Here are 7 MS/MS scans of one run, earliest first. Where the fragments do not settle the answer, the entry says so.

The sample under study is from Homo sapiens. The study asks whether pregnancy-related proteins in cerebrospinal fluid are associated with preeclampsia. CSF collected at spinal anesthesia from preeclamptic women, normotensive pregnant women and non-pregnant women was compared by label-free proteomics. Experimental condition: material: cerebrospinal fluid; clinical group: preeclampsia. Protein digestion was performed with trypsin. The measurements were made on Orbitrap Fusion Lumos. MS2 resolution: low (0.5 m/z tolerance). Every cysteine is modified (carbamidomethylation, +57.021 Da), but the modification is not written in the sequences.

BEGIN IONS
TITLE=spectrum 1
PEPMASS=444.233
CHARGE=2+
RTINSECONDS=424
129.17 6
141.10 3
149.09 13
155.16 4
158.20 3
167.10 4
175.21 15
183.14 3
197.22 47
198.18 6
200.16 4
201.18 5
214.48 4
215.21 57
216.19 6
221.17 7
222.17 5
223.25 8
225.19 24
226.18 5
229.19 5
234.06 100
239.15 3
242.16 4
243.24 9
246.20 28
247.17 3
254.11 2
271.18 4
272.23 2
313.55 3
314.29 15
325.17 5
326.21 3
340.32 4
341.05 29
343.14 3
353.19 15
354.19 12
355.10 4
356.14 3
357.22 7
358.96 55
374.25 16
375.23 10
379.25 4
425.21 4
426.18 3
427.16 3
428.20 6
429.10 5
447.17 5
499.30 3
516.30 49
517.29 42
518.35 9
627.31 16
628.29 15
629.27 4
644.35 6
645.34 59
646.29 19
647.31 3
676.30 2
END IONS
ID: ELAAQEAR
Estimated probability: 0.95
Monoisotopic mass: 886.4508 Da; Intensity explained: 31%; Bonds covered: 5 of 7
Fragment ions:
175.21	y1
246.20	y2
375.23	y3
645.34	y6
243.24	b2
314.29	b3
229.19	y2-17
627.31	y6-18
225.19	b2-18
215.21	a2
646.29	y6 13C

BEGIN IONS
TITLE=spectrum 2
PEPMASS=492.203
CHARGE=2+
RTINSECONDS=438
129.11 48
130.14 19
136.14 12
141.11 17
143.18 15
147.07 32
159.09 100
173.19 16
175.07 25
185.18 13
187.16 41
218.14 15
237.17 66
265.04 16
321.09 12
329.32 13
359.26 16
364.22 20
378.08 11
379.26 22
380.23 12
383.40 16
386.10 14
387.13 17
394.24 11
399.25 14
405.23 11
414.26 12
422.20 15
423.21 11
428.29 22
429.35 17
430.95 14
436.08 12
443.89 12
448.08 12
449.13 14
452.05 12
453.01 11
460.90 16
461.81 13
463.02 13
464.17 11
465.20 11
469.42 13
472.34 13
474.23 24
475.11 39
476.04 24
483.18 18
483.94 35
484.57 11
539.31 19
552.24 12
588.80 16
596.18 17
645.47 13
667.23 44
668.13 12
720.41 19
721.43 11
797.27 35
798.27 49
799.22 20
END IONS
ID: EGAEM[Oxidation]ESSK
Estimated probability: 0.75
Alternatives: GEAEM[Oxidation]ESSK - 0.05
The peaks leave doubt about the order of one residue pair.
Fragment ions (first sequence):
147.07	y1
321.09	y3
797.27	y7
399.25	y7^2+
187.16	b2
387.13	b4
129.11	y1-18
159.09	a2
483.18	parent-18^2+

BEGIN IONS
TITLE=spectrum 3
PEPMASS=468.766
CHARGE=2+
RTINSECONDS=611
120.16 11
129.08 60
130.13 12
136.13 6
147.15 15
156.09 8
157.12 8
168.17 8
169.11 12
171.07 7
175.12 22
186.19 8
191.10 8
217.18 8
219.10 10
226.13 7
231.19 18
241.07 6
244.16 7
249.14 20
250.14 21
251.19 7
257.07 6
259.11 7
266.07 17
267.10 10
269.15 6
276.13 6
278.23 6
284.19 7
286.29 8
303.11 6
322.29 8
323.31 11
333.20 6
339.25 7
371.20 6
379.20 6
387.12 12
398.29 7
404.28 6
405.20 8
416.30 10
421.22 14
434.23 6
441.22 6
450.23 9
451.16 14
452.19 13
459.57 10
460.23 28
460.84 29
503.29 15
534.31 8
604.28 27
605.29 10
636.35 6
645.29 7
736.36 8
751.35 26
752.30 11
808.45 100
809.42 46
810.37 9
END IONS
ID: KGFTSLQR
Estimated probability: 0.99
Monoisotopic mass: 935.5189 Da; Intensity explained: 40%; Bonds covered: 7 of 7
Fragment ions:
175.12	y1
303.11	y2
416.30	y3
604.28	y5
751.35	y6
808.45	y7
186.19	b2
333.20	b3
434.23	b4
157.12	y1-18
398.29	y3-18
168.17	b2-18
169.11	b2-17
503.29	y4 or b5-18
120.16	imm F
605.29	y5 13C
752.30	y6 13C
809.42	y7 13C

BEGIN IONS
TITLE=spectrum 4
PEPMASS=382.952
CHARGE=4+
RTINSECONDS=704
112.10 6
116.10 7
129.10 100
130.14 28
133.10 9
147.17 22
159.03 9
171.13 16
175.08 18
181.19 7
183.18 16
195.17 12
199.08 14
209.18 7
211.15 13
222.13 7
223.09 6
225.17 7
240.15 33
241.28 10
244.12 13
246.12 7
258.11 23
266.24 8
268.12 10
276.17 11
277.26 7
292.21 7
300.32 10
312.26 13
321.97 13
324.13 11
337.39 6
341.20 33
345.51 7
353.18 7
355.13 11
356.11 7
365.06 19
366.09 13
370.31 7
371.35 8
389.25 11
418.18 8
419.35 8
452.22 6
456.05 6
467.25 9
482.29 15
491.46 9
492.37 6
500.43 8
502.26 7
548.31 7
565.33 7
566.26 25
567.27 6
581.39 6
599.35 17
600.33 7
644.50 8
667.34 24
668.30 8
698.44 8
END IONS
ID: KEYTTAFGLEELK
Estimated probability: 0.98
Monoisotopic mass: 1527.7821 Da; Intensity explained: 29%; Bonds covered: 6 of 12
Fragment ions:
147.17	y1
389.25	y3
195.17	y3^2+
418.18	y7^2+
258.11	b2
211.15	b3^2+
312.26	b5^2+
129.10	y1-18
240.15	b2-18

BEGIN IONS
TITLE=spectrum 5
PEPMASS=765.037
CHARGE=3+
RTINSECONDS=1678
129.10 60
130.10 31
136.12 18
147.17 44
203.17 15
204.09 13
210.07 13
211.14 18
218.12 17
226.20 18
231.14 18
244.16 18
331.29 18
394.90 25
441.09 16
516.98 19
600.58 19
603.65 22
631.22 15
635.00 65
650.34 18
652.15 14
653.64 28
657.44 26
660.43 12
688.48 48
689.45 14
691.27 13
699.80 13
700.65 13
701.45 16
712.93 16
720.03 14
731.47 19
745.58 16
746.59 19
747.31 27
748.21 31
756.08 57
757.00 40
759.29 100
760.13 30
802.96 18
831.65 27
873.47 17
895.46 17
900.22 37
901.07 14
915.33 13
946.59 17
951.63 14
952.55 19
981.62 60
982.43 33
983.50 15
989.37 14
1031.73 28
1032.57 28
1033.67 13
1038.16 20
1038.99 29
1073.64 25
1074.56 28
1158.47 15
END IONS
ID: GTDKEQDVDVSSHSYTINGLK
Estimated probability: 0.99
Monoisotopic mass: 2292.0870 Da; Intensity explained: 22%; Bonds covered: 7 of 20
Fragment ions:
147.17	y1
895.46	y8
516.98	y9^2+
653.64	y12^2+
946.59	y17^2+
873.47	b8
699.80	b13^2+
989.37	b18^2+
129.10	y1-18
759.29	parent-18^3+
136.12	imm Y

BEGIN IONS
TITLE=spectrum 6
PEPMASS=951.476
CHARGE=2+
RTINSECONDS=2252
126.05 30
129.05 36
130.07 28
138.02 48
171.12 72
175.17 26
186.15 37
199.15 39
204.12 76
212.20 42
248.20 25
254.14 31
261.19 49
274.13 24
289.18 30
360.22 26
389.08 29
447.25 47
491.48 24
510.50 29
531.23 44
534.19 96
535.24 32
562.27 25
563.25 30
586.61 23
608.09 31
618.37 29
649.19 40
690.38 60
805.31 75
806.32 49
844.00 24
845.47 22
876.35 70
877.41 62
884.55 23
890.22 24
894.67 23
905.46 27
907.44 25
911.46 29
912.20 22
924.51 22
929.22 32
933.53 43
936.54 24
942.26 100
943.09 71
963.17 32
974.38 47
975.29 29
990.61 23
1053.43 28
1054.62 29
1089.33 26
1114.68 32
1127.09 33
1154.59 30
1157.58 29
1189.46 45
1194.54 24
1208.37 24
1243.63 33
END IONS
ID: QCLPLRGNDQSVSSVNK
Estimated probability: 0.90
Monoisotopic mass: 1900.9425 Da; Intensity explained: 21%; Bonds covered: 6 of 16
Fragment ions:
360.22	y3
447.25	y4
534.19	y5
963.17	y9
289.18	b2
1054.62	b9
129.05	y1-18
911.46	a8
261.19	y2 or a2
942.26	parent-18^2+
535.24	y5 13C

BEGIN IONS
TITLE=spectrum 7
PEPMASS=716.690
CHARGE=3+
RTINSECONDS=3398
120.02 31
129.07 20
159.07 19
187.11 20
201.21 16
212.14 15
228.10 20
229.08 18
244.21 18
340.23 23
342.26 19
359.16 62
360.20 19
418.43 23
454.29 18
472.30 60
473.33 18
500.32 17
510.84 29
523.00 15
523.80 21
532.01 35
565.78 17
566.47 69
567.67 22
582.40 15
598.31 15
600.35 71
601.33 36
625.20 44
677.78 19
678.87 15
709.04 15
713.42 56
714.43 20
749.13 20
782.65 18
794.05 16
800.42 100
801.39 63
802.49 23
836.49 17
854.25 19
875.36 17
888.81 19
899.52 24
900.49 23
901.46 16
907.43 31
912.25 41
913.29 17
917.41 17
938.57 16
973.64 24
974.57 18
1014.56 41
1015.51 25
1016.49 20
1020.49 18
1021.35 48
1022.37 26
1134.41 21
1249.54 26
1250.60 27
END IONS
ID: EGIM[Oxidation]PTFDLTKVLEAGDAQP
Estimated probability: 0.90
Alternatives: DAPDHQELNLDVSLQLPSR as its M+1 isotope - 0.05
Different peptides fit this precursor.
Monoisotopic mass: 2147.0456 Da; Intensity explained: 25%; Bonds covered: 7 of 19
Fragment ions (first sequence):
244.21	y2
800.42	y8
899.52	y9
187.11	b2
907.43	b8
1020.49	b9
1249.54	b11
625.20	b11^2+
917.41	b17^2+
794.05	y15-18^2+
159.07	a2
120.02	imm F
801.39	y8 13C